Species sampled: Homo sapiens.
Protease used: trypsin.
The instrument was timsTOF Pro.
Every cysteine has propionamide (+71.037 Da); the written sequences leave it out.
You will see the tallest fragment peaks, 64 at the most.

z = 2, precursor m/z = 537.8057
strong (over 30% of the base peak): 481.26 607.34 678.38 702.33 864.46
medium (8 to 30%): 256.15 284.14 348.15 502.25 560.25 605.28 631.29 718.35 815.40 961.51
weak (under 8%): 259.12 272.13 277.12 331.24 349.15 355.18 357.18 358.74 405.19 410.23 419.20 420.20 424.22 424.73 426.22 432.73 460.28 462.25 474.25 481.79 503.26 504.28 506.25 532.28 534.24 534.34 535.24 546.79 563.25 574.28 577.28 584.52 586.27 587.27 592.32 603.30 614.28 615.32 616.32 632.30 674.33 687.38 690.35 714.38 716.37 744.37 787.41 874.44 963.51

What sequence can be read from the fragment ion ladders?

The neutral mass of the precursor (m/z 537.8057, 2+) is 1073.597 Da.

y series | from C-terminus | start H2O + H+ (19.018):
y? 331.24: +312.22 = tentatively R + R
y? 460.28: +129.04 = E
y? 607.34: +147.06 = F
y? 678.38: +71.04 = A
y? 864.46: +186.08 = W
y? 961.51: +97.05 = P
Gap between the last y ion and the whole peptide (MH+): 113.09 = L/I

b series, reading in from the N-terminus, initial value a proton (1.007):
b? 744.37: +743.36 = residues not identified by this step
b? 815.40: +71.03 = A
MH+ minus water minus the last b ion: 241.19 = perhaps K + L/I (order unknown)

From these steps alone: LPWAFEA<gap 241.19>. Read L as L or I.

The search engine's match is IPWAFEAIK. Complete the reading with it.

IK weighs 241.179, for the gap of 241.19.
Total: 1073.591 Da calculated, 1073.597 Da from the precursor.

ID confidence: 0.99
Peak assignments: y3 at 331.24; y4 at 460.28; y5 at 607.34; y6 at 678.38; y7 at 864.46; y7(2+) at 432.73; y8 at 961.51; y8(2+) at 481.26; b6 at 744.37; b7 at 815.40; y7-17(2+) at 424.22; a6 at 716.37; a7 at 787.41; int. PW-28 at 256.15; int. PW at 284.14; int. AFE at 348.15; int. PWA at 355.18; int. WAF at 405.19; int. PWAF at 502.25; int. WAFE at 534.24; int. PWAFE at 631.29; int. PWAFEA at 702.33